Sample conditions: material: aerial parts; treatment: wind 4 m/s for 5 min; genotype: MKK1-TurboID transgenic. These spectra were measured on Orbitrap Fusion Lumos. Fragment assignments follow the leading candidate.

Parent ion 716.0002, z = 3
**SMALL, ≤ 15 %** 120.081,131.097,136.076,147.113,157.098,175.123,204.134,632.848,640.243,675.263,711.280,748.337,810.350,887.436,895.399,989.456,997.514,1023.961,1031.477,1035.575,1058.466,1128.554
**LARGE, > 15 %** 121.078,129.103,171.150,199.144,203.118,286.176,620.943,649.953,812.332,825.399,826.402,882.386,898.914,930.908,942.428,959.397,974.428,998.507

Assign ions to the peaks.
147.113 is y_1, 204.134 is y_2, 640.243 is y_5, 711.280 is y_6, 812.332 is y_7, 959.397 is y_8, 1058.466 is y_9, 882.386 is y_15^2+, 930.908 is y_16^2+, 620.943 is y_16^3+, 974.428 is y_17^2+, 649.953 is y_17^3+, 1023.961 is y_18^2+, 199.144 is b_2, 286.176 is b_3, 129.103 is y_1-18, 748.337 is y_7-64, 895.399 is y_8-64, 898.914 is y_16-64^2+, 942.428 is b_9-18, 171.150 is a_2, 675.263 is int(PGEEFD), 120.081 is imm. F

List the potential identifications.
VVSPGEEFDKVFTAM(ox)C(cam)EGK
Posterior probability: 99%